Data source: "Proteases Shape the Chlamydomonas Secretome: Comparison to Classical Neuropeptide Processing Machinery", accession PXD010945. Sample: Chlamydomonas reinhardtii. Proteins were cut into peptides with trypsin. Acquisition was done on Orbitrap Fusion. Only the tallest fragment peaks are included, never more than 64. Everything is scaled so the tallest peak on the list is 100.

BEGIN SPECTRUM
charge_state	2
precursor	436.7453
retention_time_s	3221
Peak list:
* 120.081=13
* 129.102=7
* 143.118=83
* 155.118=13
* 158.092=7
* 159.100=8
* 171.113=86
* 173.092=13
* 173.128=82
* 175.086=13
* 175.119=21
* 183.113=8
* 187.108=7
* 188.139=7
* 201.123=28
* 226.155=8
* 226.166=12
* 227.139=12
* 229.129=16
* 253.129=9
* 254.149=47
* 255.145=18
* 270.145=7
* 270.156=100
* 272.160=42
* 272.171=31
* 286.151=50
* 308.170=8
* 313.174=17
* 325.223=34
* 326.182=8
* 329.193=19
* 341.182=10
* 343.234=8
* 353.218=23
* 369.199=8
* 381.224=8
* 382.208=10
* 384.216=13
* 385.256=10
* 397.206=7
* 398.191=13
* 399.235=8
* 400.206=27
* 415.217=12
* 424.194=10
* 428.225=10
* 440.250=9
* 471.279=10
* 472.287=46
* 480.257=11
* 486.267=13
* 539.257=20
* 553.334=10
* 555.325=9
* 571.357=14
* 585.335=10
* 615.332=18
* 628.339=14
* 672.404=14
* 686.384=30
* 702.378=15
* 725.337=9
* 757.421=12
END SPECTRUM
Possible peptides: {"AVTVEPTR": 0.35, "other": 0.65}
Labelled peaks: 143.118 (a_2), 158.092 (y_1-NH3), 171.113 (b_2), 175.119 (y_1), 254.149 (b_3-H2O), 272.160 (b_3), 353.218 (b_4-H2O), 428.225 (prec-NH3 2+), 702.378 (y_6)